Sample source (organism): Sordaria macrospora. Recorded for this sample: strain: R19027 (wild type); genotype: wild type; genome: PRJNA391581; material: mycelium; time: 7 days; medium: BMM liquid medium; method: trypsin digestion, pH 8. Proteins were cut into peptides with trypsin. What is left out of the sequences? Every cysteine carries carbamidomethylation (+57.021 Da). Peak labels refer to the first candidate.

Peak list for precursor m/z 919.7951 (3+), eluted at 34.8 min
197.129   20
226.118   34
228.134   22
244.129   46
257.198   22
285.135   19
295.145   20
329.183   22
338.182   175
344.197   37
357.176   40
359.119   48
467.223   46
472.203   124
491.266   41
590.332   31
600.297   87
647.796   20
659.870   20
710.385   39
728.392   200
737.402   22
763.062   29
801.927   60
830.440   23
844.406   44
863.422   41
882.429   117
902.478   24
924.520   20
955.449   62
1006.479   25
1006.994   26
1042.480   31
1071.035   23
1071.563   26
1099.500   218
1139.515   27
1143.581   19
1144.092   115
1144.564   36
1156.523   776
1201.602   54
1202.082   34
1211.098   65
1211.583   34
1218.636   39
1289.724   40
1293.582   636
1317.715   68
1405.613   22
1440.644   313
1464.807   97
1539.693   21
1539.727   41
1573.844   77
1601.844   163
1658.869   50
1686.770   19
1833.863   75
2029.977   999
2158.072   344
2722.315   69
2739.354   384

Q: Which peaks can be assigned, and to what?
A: y2 = 338.182 | y3 = 467.223 | y8 = 955.449 | y9 = 1042.480 | y10 = 1099.500 | y11 = 1156.523 | y12 = 1293.582 | y13 = 1440.644 | y14 = 1539.727 | y15 = 1686.770 | y16 = 1833.863 | y18 = 2029.977 | y19 = 2158.072 | y20(2+) = 1143.581 | b3 = 228.134 | b4 = 357.176 | b5 = 472.203 | b6 = 600.297 | b7 = 728.392 | b9 = 924.520 | b12 = 1317.715 | b14 = 1601.844 | b15 = 1658.869 | y18-H2O(2+) = 1006.479 | y19-NH3(2+) = 1071.035 | b7-H2O = 710.385 | b23-NH3(2+) = 1202.082 | a4 = 329.183 | a12 = 1289.724 | a14 = 1573.844 | int. PV = 197.129 | int. DK = 244.129 | int. KK = 257.198 | int. FH = 285.135 | int. FF = 295.145 | int. PVF = 344.197 | int. GGED = 359.119 | int. PVFF = 491.266 | int. PVFFV = 590.332 | int. PVFFVF = 737.402

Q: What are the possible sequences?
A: LGGEDKKPVFFVFHGGSGSSKEEYR
Match confidence: near certain

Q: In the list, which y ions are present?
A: y2, y3, y8, y9, y10, y11, y12, y13, y14, y15, y16, y18, y19 and y20.

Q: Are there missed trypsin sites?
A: Missed cleavage count: 2; located after K6 and K21.

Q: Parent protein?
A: Fructose-bisphosphate aldolase (SMACR_08213, A0A8S8ZDL3), residues 255 to 279.